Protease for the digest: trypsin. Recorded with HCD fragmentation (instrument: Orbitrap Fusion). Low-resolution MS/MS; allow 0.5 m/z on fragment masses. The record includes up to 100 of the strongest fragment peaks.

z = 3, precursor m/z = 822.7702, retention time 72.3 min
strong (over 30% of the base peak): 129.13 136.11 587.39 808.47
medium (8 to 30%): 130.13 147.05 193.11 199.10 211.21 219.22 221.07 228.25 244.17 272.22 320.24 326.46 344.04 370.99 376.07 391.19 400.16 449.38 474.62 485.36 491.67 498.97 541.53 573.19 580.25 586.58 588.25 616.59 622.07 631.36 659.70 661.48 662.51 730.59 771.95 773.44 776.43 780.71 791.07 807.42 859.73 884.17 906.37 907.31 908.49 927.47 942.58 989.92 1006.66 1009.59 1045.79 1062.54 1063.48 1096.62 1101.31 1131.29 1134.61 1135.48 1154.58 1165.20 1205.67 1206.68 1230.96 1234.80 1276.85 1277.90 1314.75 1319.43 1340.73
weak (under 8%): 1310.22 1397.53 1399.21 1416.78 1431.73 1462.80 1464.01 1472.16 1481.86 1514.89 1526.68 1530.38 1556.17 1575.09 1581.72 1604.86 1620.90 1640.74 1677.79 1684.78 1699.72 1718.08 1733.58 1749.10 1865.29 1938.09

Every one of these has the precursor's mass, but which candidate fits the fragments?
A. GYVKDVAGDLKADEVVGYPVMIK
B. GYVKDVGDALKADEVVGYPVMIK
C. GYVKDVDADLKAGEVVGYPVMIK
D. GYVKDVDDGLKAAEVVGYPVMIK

Choose D, GYVKDVDDGLKAAEVVGYPVMIK.

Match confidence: very strong
Fragment assignments:
y(1)	147.05
y(3)	391.19
y(5)	587.39
y(7)	807.42
y(8)	906.37
y(10)	1134.61
y(11)	1205.67
y(15)	1575.09
b(2)	221.07
b(3)	320.24
b(10)	1062.54
b(12)^2	631.36
b(17)^3	573.19
b(19)^3	659.70
y(1)-H2O	129.13
b(15)-H2O^2	771.95
a(2)	193.11
immonium Y	136.11
y(5)+i	588.25
y(8)+i	907.31
y(10)+i	1135.48
y(11)+i	1206.68